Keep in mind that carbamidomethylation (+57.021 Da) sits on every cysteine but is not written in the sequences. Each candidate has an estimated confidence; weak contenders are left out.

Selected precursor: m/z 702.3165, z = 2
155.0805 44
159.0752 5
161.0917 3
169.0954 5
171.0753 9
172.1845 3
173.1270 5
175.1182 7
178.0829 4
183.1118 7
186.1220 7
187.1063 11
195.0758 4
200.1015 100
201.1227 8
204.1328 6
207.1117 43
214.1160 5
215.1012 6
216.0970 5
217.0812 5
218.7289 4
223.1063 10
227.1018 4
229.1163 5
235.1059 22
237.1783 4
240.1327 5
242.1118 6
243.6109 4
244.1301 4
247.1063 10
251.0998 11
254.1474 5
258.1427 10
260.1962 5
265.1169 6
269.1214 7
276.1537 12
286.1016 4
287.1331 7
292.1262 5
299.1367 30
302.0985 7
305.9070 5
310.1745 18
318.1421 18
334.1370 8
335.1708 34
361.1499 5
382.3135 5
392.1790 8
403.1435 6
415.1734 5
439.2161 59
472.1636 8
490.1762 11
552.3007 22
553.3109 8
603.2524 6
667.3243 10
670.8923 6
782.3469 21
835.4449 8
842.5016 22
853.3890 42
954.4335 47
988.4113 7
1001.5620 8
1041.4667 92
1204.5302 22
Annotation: b3 200.1015 | int. DI-CO 201.1227 | int. AY-CO 207.1117 | int. YS-CO 223.1063 | int. DI 229.1163 | int. AY 235.1059 | int. YS 251.0998 | y2-H2O 258.1427 | y2 276.1537 | int. ADD 302.0985 | int. DIY 392.1790 | int. TADD 403.1435 | y3 439.2161 | y4 552.3007 | y5 667.3243 | y6 782.3469 | y7 853.3890 | y8 954.4335 | y9 1041.4667 | y10 1204.5302
Interpretation: GAAYSTADDIYEK [very strong]
Modifications: none
Elemental formula: C61H90N14O24
Mass error: -4.8 ppm
Bond coverage: 9 of 12
Stretches of unproven order: G1-A3, E12-K13

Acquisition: Proteolytic enzyme: trypsin. Mass spectrometer Q Exactive, fragmentation HCD.